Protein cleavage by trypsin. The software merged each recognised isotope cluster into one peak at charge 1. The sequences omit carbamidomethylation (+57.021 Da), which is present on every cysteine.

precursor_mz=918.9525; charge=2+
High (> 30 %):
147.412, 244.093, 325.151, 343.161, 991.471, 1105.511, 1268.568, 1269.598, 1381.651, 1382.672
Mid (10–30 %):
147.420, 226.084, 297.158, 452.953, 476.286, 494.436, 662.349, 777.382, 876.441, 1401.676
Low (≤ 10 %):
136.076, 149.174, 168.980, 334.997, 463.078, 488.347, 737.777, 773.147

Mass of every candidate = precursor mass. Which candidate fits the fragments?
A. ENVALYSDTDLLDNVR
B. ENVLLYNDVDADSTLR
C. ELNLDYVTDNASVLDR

Candidate B, ENVLLYNDVDADSTLR.

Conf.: 99%
Fragment matches:
mz,ion
476.286,y4
662.349,y6
777.382,y7
876.441,y8
991.471,y9
1105.511,y10
1268.568,y11
1381.651,y12
244.093,b2
343.161,b3
226.084,b2-H2O
325.151,b3-H2O
136.076,Y immonium